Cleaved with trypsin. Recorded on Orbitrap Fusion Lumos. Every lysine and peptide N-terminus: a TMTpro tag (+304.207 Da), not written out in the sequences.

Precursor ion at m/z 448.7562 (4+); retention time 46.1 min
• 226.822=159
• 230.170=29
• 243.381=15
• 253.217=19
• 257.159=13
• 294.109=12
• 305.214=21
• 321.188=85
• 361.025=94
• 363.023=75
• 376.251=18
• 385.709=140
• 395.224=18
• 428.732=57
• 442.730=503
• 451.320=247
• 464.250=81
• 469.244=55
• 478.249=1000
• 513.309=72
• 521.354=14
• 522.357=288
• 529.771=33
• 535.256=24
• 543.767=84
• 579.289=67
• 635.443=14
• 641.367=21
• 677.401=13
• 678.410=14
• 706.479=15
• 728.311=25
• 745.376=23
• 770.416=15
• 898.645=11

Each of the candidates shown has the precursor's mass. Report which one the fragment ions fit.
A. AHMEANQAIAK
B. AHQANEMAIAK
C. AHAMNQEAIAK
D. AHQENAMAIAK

D, i.e. AHQENAMAIAK.

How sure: near certain, 99%
What each peak is: 257.159 = b2²⁺ | 305.214 = intact tag | 321.188 = b3²⁺ | 376.251 = b1 | 385.709 = b4²⁺ | 442.730 = b5²⁺ | 451.320 = y1 | 469.244 = b6-H2O²⁺ | 478.249 = b6²⁺ | 513.309 = b2 | 522.357 = y2 | 535.256 = b7-NH3²⁺ | 543.767 = b7²⁺ | 579.289 = b8²⁺ | 635.443 = y3 | 641.367 = b3 | 706.479 = y4 | 770.416 = b4